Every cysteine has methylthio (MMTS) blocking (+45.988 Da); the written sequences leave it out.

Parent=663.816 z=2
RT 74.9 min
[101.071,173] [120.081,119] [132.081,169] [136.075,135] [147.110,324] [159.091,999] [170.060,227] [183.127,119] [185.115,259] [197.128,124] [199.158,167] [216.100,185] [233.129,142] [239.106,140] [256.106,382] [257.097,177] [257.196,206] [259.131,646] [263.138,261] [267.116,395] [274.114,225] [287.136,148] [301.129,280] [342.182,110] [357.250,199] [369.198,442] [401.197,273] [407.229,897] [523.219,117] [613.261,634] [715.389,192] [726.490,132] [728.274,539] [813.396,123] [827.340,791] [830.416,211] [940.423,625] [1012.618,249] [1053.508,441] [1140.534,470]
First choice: WSLLVDGCPYK
ID confidence: near certain
Modifications: only the fixed ones; Formula: C61H91N13O16S2; Monoisotopic mass: 1325.6148 Da; Intensity explained: 50%; Measured neutral mass: 1325.617 Da; Residues the ladder does not order: D6-C8, P9-Y10
Matched peaks:
147.11 y1
407.23 y3
728.27 y6
827.34 y7
940.42 y8
1053.51 y9
1140.53 y10
274.11 b2
256.11 b2-H2O
369.20 b3-H2O
136.08 immonium Y
159.09 immonium W

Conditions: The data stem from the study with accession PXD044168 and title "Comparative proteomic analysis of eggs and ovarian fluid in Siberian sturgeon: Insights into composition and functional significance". Taxon: Acipenser baerii. Peptides were produced with trypsin as the protease. Instrument for these spectra: Orbitrap Exploris 480.